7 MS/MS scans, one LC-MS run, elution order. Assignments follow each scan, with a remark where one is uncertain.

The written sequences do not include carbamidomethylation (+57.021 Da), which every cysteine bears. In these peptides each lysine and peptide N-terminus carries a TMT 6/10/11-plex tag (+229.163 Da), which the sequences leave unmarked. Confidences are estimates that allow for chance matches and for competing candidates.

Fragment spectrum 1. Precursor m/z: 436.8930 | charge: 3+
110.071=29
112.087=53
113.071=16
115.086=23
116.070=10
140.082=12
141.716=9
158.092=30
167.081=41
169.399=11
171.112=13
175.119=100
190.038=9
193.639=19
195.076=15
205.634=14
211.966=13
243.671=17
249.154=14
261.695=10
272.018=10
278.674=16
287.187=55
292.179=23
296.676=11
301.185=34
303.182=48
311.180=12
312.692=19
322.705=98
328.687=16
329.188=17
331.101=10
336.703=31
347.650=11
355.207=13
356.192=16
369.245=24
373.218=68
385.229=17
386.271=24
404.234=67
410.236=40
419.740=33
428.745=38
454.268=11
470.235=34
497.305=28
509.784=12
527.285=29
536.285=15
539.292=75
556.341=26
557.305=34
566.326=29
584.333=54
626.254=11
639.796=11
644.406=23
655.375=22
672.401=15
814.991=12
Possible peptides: {"RQSAPS[Phospho]PTR": "very high"}
Marked peaks:
110.071=29 "?"
112.087=53 "immonium R-17"
113.071=16 "?"
115.086=23 "?"
116.070=10 "?"
140.082=12 "?"
141.716=9 "?"
158.092=30 "y1-17"
167.081=41 "?"
169.399=11 "?"
171.112=13 "?"
175.119=100 "y1"
190.038=9 "?"
193.639=19 "b1^2"
195.076=15 "?"
205.634=14 "?"
211.966=13 "?"
243.671=17 "?"
249.154=14 "b2-17^2"
261.695=10 "?"
272.018=10 "?"
278.674=16 "?"
287.187=55 "?"
292.179=23 "b3-18^2"
296.676=11 "?"
301.185=34 "b3^2"
303.182=48 "?"
311.180=12 "?"
312.692=19 "?"
322.705=98 "?"
328.687=16 "?"
329.188=17 "?"
331.101=10 "?"
336.703=31 "b4^2"
347.650=11 "?"
355.207=13 "y3-18"
356.192=16 "y3-17"
369.245=24 "?"
373.218=68 "y3"
385.229=17 "b5^2"
386.271=24 "b1"
404.234=67 "p-98^3"
410.236=40 "?"
419.740=33 "b6-98^2"
428.745=38 "?"
454.268=11 "?"
470.235=34 "?"
497.305=28 "b2-17"
509.784=12 "?"
527.285=29 "?"
536.285=15 "?"
539.292=75 "y5-98"
556.341=26 "?"
557.305=34 "?"
566.326=29 "?"
584.333=54 "b3-17"
626.254=11 "?"
639.796=11 "?"
644.406=23 "a4"
655.375=22 "b4-17"
672.401=15 "b4"
814.991=12 "?"

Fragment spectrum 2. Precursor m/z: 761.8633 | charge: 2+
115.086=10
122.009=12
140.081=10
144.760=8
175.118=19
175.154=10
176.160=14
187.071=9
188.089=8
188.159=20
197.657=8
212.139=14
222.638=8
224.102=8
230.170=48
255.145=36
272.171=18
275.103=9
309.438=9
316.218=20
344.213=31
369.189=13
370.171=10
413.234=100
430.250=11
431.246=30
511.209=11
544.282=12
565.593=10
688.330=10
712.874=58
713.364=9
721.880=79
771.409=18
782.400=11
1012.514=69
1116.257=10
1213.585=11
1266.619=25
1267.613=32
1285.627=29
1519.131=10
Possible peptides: {"NS[Phospho]PGSQVASNPR": "very high"}
Marked peaks:
115.086=10 "?"
122.009=12 "?"
140.081=10 "?"
144.760=8 "?"
175.118=19 "y1"
175.154=10 "?"
176.160=14 "?"
187.071=9 "?"
188.089=8 "?"
188.159=20 "?"
197.657=8 "?"
212.139=14 "?"
222.638=8 "?"
224.102=8 "?"
230.170=48 "cleaved tag"
255.145=36 "y2-17"
272.171=18 "y2"
275.103=9 "?"
309.438=9 "?"
316.218=20 "a1"
344.213=31 "b1"
369.189=13 "y3-17"
370.171=10 "int. PGSQ"
413.234=100 "b2-98"
430.250=11 "?"
431.246=30 "?"
511.209=11 "b2"
544.282=12 "y5"
565.593=10 "?"
688.330=10 "?"
712.874=58 "p-98^2"
713.364=9 "?"
721.880=79 "?"
771.409=18 "y7"
782.400=11 "b6-98"
1012.514=69 "y10"
1116.257=10 "?"
1213.585=11 "?"
1266.619=25 "?"
1267.613=32 "?"
1285.627=29 "?"
1519.131=10 "?"

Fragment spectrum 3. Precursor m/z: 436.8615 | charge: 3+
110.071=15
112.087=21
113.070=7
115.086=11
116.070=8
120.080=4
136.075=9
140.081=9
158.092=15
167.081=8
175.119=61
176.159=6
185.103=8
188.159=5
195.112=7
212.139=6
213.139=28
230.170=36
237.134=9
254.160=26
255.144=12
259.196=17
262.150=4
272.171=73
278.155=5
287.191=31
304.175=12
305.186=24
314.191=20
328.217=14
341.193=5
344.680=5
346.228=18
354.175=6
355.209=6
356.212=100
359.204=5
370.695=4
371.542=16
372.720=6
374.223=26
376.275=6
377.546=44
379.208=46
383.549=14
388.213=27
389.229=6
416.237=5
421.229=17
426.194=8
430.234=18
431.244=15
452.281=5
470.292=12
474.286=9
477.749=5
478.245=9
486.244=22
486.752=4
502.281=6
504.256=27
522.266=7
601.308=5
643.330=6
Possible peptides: {"GS[Phospho]PRYS[Phospho]PR": "very high"}
Marked peaks:
110.071=15 "?"
112.087=21 "immonium R-17"
113.070=7 "?"
115.086=11 "?"
116.070=8 "?"
120.080=4 "?"
136.075=9 "immonium Y"
140.081=9 "?"
158.092=15 "y1-17"
167.081=8 "?"
175.119=61 "y1"
176.159=6 "?"
185.103=8 "?"
188.159=5 "?"
195.112=7 "?"
212.139=6 "?"
213.139=28 "?"
230.170=36 "cleaved tag"
237.134=9 "?"
254.160=26 "y2-18"
255.144=12 "y2-17"
259.196=17 "a1"
262.150=4 "?"
272.171=73 "y2"
278.155=5 "?"
287.191=31 "b1"
304.175=12 "?"
305.186=24 "b4-98^2"
314.191=20 "?"
328.217=14 "?"
341.193=5 "y3-98"
344.680=5 "?"
346.228=18 "?"
354.175=6 "b4^2"
355.209=6 "?"
356.212=100 "b2-98"
359.204=5 "?"
370.695=4 "?"
371.542=16 "?"
372.720=6 "?"
374.223=26 "?"
376.275=6 "?"
377.546=44 "?"
379.208=46 "y6-98^2"
383.549=14 "?"
388.213=27 "?"
389.229=6 "?"
416.237=5 "?"
421.229=17 "?"
426.194=8 "a2"
430.234=18 "?"
431.244=15 "?"
452.281=5 "?"
470.292=12 "?"
474.286=9 "?"
477.749=5 "?"
478.245=9 "?"
486.244=22 "?"
486.752=4 "?"
502.281=6 "?"
504.256=27 "y4-98"
522.266=7 "?"
601.308=5 "?"
643.330=6 "?"

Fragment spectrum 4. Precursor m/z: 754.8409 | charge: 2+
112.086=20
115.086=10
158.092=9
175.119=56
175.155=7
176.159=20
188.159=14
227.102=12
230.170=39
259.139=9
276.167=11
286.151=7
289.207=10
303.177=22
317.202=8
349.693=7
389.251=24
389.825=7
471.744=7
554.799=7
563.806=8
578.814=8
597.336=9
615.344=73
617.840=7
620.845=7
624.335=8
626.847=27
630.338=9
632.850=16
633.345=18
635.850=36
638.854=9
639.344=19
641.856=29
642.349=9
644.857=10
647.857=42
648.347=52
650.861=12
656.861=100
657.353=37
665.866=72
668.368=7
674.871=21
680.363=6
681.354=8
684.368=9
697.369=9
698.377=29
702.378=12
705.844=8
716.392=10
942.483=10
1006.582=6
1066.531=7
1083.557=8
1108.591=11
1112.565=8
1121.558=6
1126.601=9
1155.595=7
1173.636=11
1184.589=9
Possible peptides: {"SSRS[Phospho]S[Phospho]PELTR": "low", "SS[Phospho]RSS[Phospho]PELTR": "low", "SS[Phospho]RS[Phospho]SPELTR": "very low"}
Localization is not certain.
Marked peaks (top candidate):
112.086=20 "immonium R-17"
115.086=10 "?"
158.092=9 "y1-17"
175.119=56 "y1"
175.155=7 "?"
176.159=20 "?"
188.159=14 "?"
227.102=12 "?"
230.170=39 "cleaved tag"
259.139=9 "y2-17"
276.167=11 "y2"
286.151=7 "?"
289.207=10 "a1"
303.177=22 "?"
317.202=8 "b1"
349.693=7 "?"
389.251=24 "y3"
389.825=7 "?"
471.744=7 "?"
554.799=7 "?"
563.806=8 "?"
578.814=8 "?"
597.336=9 "y5-18"
615.344=73 "y5"
617.840=7 "?"
620.845=7 "?"
624.335=8 "?"
626.847=27 "?"
630.338=9 "?"
632.850=16 "?"
633.345=18 "?"
635.850=36 "?"
638.854=9 "?"
639.344=19 "?"
641.856=29 "?"
642.349=9 "?"
644.857=10 "?"
647.857=42 "?"
648.347=52 "?"
650.861=12 "?"
656.861=100 "?"
657.353=37 "?"
665.866=72 "?"
668.368=7 "?"
674.871=21 "?"
680.363=6 "?"
681.354=8 "?"
684.368=9 "y6-98"
697.369=9 "?"
698.377=29 "?"
702.378=12 "?"
705.844=8 "p-98^2"
716.392=10 "?"
942.483=10 "?"
1006.582=6 "?"
1066.531=7 "?"
1083.557=8 "?"
1108.591=11 "?"
1112.565=8 "?"
1121.558=6 "?"
1126.601=9 "?"
1155.595=7 "?"
1173.636=11 "?"
1184.589=9 "?"

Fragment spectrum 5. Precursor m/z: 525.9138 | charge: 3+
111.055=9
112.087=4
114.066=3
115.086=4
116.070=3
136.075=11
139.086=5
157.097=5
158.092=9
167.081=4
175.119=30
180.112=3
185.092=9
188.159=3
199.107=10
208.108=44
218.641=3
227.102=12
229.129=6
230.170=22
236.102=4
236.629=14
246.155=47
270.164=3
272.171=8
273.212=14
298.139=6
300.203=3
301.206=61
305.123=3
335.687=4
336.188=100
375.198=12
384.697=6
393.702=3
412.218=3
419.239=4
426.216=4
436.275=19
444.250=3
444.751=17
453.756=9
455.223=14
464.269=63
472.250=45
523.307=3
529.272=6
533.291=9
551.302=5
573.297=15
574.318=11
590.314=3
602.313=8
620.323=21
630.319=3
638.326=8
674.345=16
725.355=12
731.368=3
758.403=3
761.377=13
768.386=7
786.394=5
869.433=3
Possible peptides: {"AYSS[Phospho]PSTTPEAR": "high", "AYSSPS[Phospho]TTPEAR": "very low"}
Localization is not certain.
Marked peaks (top candidate):
111.055=9 "?"
112.087=4 "immonium R-17"
114.066=3 "?"
115.086=4 "?"
116.070=3 "?"
136.075=11 "immonium Y"
139.086=5 "?"
157.097=5 "int. PS-28"
158.092=9 "y1-17"
167.081=4 "int. PS-18"
175.119=30 "y1"
180.112=3 "?"
185.092=9 "int. PS"
188.159=3 "?"
199.107=10 "int. TP"
208.108=44 "?"
218.641=3 "?"
227.102=12 "int. PE"
229.129=6 "y2-17"
230.170=22 "cleaved tag"
236.102=4 "?"
236.629=14 "y4^2"
246.155=47 "y2"
270.164=3 "?"
272.171=8 "?"
273.212=14 "a1"
298.139=6 "int. PEA"
300.203=3 "?"
301.206=61 "b1"
305.123=3 "?"
335.687=4 "?"
336.188=100 "?"
375.198=12 "y3"
384.697=6 "?"
393.702=3 "?"
412.218=3 "?"
419.239=4 "?"
426.216=4 "?"
436.275=19 "a2"
444.250=3 "?"
444.751=17 "?"
453.756=9 "?"
455.223=14 "y4-17"
464.269=63 "b2"
472.250=45 "y4"
523.307=3 "a3"
529.272=6 "?"
533.291=9 "b3-18"
551.302=5 "b3"
573.297=15 "y5"
574.318=11 "?"
590.314=3 "?"
602.313=8 "?"
620.323=21 "b4-98"
630.319=3 "?"
638.326=8 "?"
674.345=16 "y6"
725.355=12 "?"
731.368=3 "?"
758.403=3 "?"
761.377=13 "y7"
768.386=7 "?"
786.394=5 "?"
869.433=3 "?"

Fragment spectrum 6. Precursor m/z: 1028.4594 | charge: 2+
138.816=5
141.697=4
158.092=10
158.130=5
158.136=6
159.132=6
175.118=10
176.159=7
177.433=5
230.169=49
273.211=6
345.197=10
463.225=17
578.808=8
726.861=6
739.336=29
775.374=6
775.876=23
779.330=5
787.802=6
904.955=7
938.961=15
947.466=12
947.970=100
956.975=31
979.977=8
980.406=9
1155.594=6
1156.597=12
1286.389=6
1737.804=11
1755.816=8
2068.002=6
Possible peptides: {"DKM[Oxidation]EGS[Phospho]DFESSGGR": "high"}
Marked peaks:
138.816=5 "?"
141.697=4 "?"
158.092=10 "y1-17"
158.130=5 "?"
158.136=6 "?"
159.132=6 "?"
175.118=10 "y1"
176.159=7 "?"
177.433=5 "?"
230.169=49 "cleaved tag"
273.211=6 "?"
345.197=10 "b1"
463.225=17 "y5"
578.808=8 "?"
726.861=6 "?"
739.336=29 "y7"
775.374=6 "?"
775.876=23 "?"
779.330=5 "?"
787.802=6 "?"
904.955=7 "?"
938.961=15 "?"
947.466=12 "?"
947.970=100 "?"
956.975=31 "?"
979.977=8 "?"
980.406=9 "y10-98"
1155.594=6 "?"
1156.597=12 "?"
1286.389=6 "?"
1737.804=11 "?"
1755.816=8 "?"
2068.002=6 "?"

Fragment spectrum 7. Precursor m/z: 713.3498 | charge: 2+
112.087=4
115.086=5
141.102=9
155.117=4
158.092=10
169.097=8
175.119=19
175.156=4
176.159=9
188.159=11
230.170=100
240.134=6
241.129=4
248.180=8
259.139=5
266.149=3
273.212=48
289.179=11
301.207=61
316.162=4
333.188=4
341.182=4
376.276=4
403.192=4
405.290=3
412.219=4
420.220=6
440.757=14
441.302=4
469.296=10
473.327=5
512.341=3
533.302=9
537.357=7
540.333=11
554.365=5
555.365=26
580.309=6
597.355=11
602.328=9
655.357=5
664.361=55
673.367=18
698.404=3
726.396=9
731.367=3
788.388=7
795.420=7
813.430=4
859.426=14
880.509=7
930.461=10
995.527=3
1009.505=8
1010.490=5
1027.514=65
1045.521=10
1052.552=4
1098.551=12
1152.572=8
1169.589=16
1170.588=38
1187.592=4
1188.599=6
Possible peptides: {"APAAGES[Phospho]LSGTR": "very high"}
Marked peaks:
112.087=4 "immonium R-17"
115.086=5 "?"
141.102=9 "int. PA-28"
155.117=4 "?"
158.092=10 "y1-17"
169.097=8 "int. PA"
175.119=19 "y1"
175.156=4 "?"
176.159=9 "?"
188.159=11 "?"
230.170=100 "cleaved tag"
240.134=6 "int. PAA"
241.129=4 "?"
248.180=8 "?"
259.139=5 "y2-17"
266.149=3 "?"
273.212=48 "a1"
289.179=11 "?"
301.207=61 "b1"
316.162=4 "y3-17"
333.188=4 "y3"
341.182=4 "?"
376.276=4 "?"
403.192=4 "y4-17"
405.290=3 "?"
412.219=4 "?"
420.220=6 "y4"
440.757=14 "?"
441.302=4 "a3"
469.296=10 "b3"
473.327=5 "?"
512.341=3 "a4"
533.302=9 "y5"
537.357=7 "?"
540.333=11 "b4"
554.365=5 "?"
555.365=26 "?"
580.309=6 "?"
597.355=11 "b5"
602.328=9 "y6-98"
655.357=5 "?"
664.361=55 "p-98^2"
673.367=18 "?"
698.404=3 "a6"
726.396=9 "b6"
731.367=3 "y7-98"
788.388=7 "y8-98"
795.420=7 "b7-98"
813.430=4 "?"
859.426=14 "y9-98"
880.509=7 "?"
930.461=10 "y10-98"
995.527=3 "b9-98"
1009.505=8 "?"
1010.490=5 "?"
1027.514=65 "y11-98"
1045.521=10 "?"
1052.552=4 "b10-98"
1098.551=12 "?"
1152.572=8 "?"
1169.589=16 "?"
1170.588=38 "?"
1187.592=4 "?"
1188.599=6 "?"

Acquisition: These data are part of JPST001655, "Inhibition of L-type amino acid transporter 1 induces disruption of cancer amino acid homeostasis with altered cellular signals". Sample: Homo sapiens. Tryptic phosphopeptides enriched by Fe(III)-IMAC, TMT 10-plex labeled, mixed, high pH C18 fractionated; nano LC-MS/MS on Q Exactive, MS2-based TMT quantitation. Recorded for this sample: material: biliary tract cancer cells; strain: KKU-100; time: 30 min; extract: Fe(III)-IMAC phosphopeptide enrichment. The peptides result from digestion with trypsin. Tandem mass spectra were obtained on Q Exactive.